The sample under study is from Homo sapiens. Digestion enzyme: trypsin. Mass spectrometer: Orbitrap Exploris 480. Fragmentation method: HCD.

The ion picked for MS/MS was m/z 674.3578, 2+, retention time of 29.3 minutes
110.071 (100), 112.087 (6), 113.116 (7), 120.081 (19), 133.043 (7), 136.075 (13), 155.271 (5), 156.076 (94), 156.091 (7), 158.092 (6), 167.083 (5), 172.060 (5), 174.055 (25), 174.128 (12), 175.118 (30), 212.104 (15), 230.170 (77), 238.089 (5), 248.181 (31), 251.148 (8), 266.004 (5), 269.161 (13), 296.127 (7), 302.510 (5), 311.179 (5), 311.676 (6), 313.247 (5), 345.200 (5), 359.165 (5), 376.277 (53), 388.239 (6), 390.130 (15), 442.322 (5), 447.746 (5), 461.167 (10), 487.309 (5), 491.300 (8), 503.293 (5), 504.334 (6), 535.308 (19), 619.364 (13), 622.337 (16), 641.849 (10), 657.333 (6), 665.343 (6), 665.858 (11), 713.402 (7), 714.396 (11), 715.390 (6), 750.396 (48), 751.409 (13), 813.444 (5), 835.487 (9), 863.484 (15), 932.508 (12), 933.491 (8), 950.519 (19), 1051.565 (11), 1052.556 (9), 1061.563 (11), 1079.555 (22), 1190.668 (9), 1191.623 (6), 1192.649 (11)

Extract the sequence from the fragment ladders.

From precursor m/z 674.3578 and charge 2+, the neutral mass comes to 1346.701 Da.

Start at 1.007 (a proton) and follow the b series from the N-terminus:
b2 388.239: +387.232 = tentatively A + S, or G + T, after taking off the terminal +229.16, order unknown
b3 535.308: +147.069 = F
b4 622.337: +87.029 = S
b5 750.396: +128.059 = Q
b6 863.484: +113.088 = L/I
b7 950.519: +87.035 = S
b8 1079.555: +129.036 = E
b9 1192.649: +113.094 = L/I
Gap from the last b ion to MH+ - H2O: 137.05 = H

These singly charged ions give only part of the sequence: [gap 387.232]FSQLSELH. Any L could be I.

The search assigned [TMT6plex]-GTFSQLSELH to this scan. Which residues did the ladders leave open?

[TMT6plex]-GT accounts for the 387.232 gap (calc. 387.232).
Calculated mass 1346.703 Da; observed 1346.701 Da.

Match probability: 99%
Peaks accounted for:
156.076 y(1)
269.161 y(2)
388.239 b(2)
535.308 b(3)
622.337 b(4)
750.396 b(5)
863.484 b(6)
950.519 b(7)
1079.555 b(8)
1192.649 b(9)
251.148 y(2)-H2O
932.508 b(7)-H2O
933.491 b(7)-NH3
835.487 a(6)
1051.565 a(8)
110.071 immonium H
120.081 immonium F
230.170 tag ion